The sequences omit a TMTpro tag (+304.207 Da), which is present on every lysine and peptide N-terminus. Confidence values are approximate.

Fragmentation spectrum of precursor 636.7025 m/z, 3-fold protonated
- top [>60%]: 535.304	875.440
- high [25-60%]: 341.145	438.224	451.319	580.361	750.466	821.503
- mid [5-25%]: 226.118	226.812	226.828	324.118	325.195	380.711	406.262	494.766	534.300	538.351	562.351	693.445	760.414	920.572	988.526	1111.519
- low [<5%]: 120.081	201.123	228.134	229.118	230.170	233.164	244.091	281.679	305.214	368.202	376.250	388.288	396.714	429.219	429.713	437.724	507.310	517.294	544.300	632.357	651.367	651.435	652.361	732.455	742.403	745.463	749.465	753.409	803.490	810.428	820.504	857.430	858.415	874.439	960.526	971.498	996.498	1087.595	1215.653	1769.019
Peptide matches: {"TEPQDIVAGLEK": "99%"}
Mods: only the fixed ones | Elemental formula: C72[13C]14H144N16[15N]4O27 | Cleavages seen: 11 of 11 | Species: Bdellovibrio bacteriovorus | Observed mass: 1907.086 Da | Residues the ladder does not order: none
Marked peaks:
201.123 internal DI-28
226.118 internal PQ
228.134 internal VAG
229.118 internal DI
244.091 internal QD
281.679 y2-18^2
305.214 intact tag
341.145 internal PQD
406.262 b1
451.319 y1
507.310 a2
517.294 b2-18
535.304 b2
562.351 y2-18
580.361 y2
632.357 b3
693.445 y3
732.455 y4-18
742.403 b4-18
750.466 y4
760.414 b4
803.490 y5-18
821.503 y5
857.430 b5-18
858.415 b5-17
875.440 b5
920.572 y6
960.526 a6
971.498 b6-17
988.526 b6
1087.595 b7
1215.653 b9

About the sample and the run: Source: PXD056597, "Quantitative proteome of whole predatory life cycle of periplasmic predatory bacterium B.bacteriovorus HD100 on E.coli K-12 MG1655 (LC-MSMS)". Derived from Bdellovibrio bacteriovorus HD100. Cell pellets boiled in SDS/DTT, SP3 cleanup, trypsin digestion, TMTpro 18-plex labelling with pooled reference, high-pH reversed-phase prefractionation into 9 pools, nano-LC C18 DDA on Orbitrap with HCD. Recorded for this sample: strain: HD100 and K-12 MG1655; material: cell pellet; genotype: wild type; medium: Ca/HEPES buffer. Proteins were proteolysed with trypsin. The instrument was Orbitrap Fusion Lumos.